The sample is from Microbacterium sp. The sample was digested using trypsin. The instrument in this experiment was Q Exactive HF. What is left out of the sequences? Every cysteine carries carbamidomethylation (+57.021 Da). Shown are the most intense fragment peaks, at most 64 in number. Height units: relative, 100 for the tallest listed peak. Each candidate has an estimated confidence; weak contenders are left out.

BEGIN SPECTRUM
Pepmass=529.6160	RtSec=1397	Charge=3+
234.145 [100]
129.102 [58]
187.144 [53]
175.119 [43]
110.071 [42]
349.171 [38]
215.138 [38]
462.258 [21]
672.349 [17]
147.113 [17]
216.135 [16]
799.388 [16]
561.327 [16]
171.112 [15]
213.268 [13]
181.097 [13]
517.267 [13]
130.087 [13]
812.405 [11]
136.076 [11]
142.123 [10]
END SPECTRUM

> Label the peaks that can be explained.
147.113  y1 +K
234.145  y2 +S
349.171  y3 +D
462.258  y4 +L
561.327  y5 +V
215.138  b2 +LT
799.388  b7
129.102  y1-H2O
130.087  y1-NH3
216.135  y2-H2O
672.349  y6-NH3
187.144  a2

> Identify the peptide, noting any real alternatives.
- LTNRCPGVQVLDSK: 0.99

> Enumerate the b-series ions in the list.
b2 and b7.